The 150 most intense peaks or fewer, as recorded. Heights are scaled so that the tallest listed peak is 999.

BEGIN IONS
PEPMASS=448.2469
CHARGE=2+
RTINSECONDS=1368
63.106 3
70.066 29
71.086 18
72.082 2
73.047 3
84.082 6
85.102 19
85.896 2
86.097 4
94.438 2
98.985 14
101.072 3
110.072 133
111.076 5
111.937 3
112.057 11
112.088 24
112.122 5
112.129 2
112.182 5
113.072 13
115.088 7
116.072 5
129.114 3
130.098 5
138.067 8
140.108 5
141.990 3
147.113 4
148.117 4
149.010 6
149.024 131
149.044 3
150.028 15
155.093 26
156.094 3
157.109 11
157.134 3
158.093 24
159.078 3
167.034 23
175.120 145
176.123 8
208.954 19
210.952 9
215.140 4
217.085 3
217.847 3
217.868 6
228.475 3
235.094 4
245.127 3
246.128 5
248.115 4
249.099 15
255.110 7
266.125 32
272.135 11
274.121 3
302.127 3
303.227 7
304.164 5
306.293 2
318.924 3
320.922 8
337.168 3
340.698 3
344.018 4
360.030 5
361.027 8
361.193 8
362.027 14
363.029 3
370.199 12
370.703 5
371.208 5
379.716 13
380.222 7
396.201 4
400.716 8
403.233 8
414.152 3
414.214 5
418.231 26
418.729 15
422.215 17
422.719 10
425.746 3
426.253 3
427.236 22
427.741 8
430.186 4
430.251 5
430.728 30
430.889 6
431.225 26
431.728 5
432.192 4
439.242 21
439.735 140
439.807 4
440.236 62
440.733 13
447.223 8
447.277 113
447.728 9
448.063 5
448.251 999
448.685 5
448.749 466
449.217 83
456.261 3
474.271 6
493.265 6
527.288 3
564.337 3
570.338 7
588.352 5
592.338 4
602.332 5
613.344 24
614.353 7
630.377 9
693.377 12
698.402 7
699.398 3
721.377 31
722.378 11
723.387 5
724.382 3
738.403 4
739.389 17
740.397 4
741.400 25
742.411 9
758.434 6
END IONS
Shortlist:
1. HQARVER	0.95
PTMs: none
Elemental formula: C36H62N16O11
Monoisotopic mass: 894.4784 Da
Precursor mass error: +0.9 ppm
Explained intensity: 68%
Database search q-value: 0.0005
Measured neutral mass: 894.479 Da
Stretches of unproven order: none
Peak assignments:
175.12	y(1)
304.16	y(2)
403.23	y(3)
630.38	y(5)
758.43	y(6)
379.72	y(6)^2
266.13	b(2)
337.17	b(3)
493.27	b(4)
592.34	b(5)
721.38	b(6)
361.19	b(6)^2
157.11	y(1)-H2O
158.09	y(1)-NH3
613.34	y(5)-NH3
741.40	y(6)-NH3
248.12	b(2)-H2O
249.10	b(2)-NH3
564.34	a(5)
439.24	precursor-H2O^2
439.74	precursor-NH3^2
448.25	precursor^2
456.26	int. ARVE
72.08	imm(V)
101.07	imm(Q)
110.07	imm(H)
112.09	imm(R-NH3)
129.11	imm(R)
111.08	imm(H) iso1
176.12	y(1) iso1
440.24	precursor-NH3^2 iso1
440.73	precursor-NH3^2 iso2
448.75	precursor^2 iso1
614.35	y(5)-NH3 iso1
722.38	b(6) iso1
723.39	b(6) iso2

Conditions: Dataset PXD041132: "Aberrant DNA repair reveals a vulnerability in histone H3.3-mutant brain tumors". The biological source of the sample is Homo sapiens. Total extracts run on SDS-PAGE; histone and SNAP-H3.3 bands excised, propionylated, trypsin digested, C8 StageTip cleaned; C18 nanoLC 50-min gradient, Q Exactive HF DDA top10. Recorded for this sample: strain: U2OS; material: cells (histone gel bands from total extract). Protease used: trypsin. Mass spectrometer: Q Exactive HF. Fragmentation method: HCD.